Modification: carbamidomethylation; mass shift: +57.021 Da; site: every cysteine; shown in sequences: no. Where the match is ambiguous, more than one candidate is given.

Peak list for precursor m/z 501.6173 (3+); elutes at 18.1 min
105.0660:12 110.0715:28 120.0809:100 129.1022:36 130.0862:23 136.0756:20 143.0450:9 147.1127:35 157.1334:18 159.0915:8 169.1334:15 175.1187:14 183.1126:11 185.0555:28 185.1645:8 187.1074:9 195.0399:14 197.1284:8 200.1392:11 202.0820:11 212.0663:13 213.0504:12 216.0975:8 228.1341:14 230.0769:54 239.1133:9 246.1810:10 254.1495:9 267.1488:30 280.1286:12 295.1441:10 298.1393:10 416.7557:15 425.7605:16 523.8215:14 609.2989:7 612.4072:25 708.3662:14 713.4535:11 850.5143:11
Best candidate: DNINPVHTPGVLVK (prob. 99%)
Modified residues: none; Monoisotopic mass: 1501.8253 Da; Mass error: +3.2 ppm; Intensity explained: 45%; Bond coverage: 7 of 13; Neutral mass: 1501.830 Da; Residues whose order the peaks leave open: D1-N2, I3-N4, P5-V6, P9-L12
Marked peaks: 230.0769 -> b2, 129.1022 -> y1-H2O, 147.1127 -> y1, 110.0715 -> H immonium, 612.4072 -> y6, 130.0862 -> y1-NH3, 425.7605 -> y8++, 416.7557 -> y8-H2O++, 523.8215 -> y10++, 212.0663 -> b2-H2O, 213.0504 -> b2-NH3, 850.5143 -> y8, 713.4535 -> y7, 202.0820 -> a2, 246.1810 -> y2, 254.1495 -> internal-PGV

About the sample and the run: Proteolytic enzyme: trypsin. Peptides were fragmented with HCD and the spectra were recorded on Q Exactive.